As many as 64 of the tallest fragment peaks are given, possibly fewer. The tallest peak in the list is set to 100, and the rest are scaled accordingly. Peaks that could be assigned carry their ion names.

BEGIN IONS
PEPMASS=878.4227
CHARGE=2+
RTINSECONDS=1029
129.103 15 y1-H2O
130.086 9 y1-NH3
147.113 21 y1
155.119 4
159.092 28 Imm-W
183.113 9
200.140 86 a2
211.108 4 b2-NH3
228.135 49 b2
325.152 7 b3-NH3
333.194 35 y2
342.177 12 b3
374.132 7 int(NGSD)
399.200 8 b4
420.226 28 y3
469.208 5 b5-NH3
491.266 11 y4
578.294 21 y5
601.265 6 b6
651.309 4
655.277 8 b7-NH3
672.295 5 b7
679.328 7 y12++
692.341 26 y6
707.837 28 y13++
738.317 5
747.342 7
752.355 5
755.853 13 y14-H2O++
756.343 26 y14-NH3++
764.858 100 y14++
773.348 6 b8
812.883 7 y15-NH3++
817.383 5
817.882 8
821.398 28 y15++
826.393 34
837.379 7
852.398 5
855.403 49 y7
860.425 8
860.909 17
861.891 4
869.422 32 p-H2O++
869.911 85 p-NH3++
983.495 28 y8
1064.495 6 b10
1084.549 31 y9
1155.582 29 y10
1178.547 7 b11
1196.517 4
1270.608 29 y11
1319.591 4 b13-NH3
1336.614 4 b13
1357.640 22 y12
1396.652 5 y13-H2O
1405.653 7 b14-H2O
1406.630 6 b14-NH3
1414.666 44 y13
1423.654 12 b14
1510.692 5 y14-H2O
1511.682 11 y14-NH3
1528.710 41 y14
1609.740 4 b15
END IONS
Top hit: NLNGSDATKYNSASWK
Certainty: very high, 99%
Elemental formula: C75H114N22O27
Calculated mass: 1754.8224 Da
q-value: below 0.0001
Protein match: Porin (DVU_0799, Q72DY0)
Species: Nitratidesulfovibrio vulgaris
Residues whose order the peaks leave open: none

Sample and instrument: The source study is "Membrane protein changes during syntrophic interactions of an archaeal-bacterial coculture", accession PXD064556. Species listed for the study: Nitratidesulfovibrio vulgaris str. Hildenborough and Methanococcus maripaludis S2. Conditions of this sample: material: whole cells; medium: CCMA medium, anaerobic, 37 °C; time: stationary phase. The proteins had been digested by trypsin. MS2 spectra: HCD, acquired on Orbitrap Exploris 480.